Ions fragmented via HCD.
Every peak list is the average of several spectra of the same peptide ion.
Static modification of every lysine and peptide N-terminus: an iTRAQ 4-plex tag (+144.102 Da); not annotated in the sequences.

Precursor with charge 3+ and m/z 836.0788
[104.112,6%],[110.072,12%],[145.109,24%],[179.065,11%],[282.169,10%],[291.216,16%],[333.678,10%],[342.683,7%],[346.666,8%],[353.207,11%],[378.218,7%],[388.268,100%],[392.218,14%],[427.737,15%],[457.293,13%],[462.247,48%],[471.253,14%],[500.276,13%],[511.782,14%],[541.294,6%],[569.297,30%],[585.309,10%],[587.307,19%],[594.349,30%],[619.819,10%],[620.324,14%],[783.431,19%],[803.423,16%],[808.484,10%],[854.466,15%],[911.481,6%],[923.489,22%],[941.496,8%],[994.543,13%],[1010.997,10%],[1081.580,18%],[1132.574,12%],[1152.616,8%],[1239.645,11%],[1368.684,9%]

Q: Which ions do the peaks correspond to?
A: y1 at 291.216, y2 at 388.268, y4++ at 346.666, b1 at 282.169, b2 at 353.207, b3 at 500.276, b4 at 587.307, b5++ at 342.683, b6 at 783.431, b6++ at 392.218, b7 at 854.466, b7++ at 427.737, b8 at 941.496, b8++ at 471.253, b10++ at 585.309, y3-H3PO4 at 457.293, y4-H3PO4 at 594.349, y6-H3PO4 at 808.484, y8-H3PO4 at 994.543, y9-H3PO4 at 1081.580, y9-H3PO4++ at 541.294, y10-H3PO4 at 1152.616, y11-H3PO4 at 1239.645, y11-H3PO4++ at 620.324, y12-H3PO4 at 1368.684, y17-H3PO4++ at 911.481, b4-H2O at 569.297, b5-H2O++ at 333.678, b8-H2O at 923.489, b8-H2O++ at 462.247, b9-H2O++ at 511.782, b11-H2O++ at 619.819, b19-H3PO4++ at 1010.997, precursor-H3PO4+++ at 803.423, imm. H at 110.072, cleaved tag at 145.109

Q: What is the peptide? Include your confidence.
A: HAFSPVASVESASGETLHS(+79.97)PK
Confidence: 0.99

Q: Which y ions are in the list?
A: y1, y2 and y4.

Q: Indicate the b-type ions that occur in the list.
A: b1, b2, b3, b4, b5, b6, b7, b8 and b10.